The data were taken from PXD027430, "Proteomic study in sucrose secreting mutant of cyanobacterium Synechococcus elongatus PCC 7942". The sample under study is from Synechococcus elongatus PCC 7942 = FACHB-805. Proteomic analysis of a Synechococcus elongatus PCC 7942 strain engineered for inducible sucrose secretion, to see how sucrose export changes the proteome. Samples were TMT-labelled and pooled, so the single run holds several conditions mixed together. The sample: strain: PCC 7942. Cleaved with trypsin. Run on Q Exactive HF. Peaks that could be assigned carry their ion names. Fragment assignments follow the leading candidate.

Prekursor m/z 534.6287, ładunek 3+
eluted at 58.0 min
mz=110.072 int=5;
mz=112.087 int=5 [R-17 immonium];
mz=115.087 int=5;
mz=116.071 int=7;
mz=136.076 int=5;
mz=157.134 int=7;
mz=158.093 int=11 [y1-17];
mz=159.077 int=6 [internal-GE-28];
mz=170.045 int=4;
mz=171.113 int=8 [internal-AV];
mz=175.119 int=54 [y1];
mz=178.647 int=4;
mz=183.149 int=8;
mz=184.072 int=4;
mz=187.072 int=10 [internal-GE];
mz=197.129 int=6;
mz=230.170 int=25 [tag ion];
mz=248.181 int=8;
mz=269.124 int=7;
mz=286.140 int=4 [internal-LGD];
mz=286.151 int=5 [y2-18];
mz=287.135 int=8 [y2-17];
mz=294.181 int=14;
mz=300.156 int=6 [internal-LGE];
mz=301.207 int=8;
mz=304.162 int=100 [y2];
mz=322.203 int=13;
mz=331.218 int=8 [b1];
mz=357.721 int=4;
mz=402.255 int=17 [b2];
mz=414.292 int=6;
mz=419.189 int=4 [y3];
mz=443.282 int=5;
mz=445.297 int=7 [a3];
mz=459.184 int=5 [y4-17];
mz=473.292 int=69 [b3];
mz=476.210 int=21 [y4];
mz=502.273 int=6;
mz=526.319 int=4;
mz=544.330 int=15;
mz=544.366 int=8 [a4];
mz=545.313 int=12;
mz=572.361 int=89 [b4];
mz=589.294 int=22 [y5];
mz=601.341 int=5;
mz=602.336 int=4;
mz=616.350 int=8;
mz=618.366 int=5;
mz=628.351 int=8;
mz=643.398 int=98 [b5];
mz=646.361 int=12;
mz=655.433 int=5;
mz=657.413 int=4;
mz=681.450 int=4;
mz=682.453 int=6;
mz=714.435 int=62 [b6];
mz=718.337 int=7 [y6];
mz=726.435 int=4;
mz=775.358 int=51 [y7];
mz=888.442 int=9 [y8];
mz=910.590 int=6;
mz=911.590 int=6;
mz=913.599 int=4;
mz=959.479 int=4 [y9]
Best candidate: [TMT6plex]-TAAVAALGELGDER
Match probability: 0.99
Monoisotopic mass: 1600.8623 Da
Bond coverage: 13 of 13
Precursor neutral mass: 1600.864 Da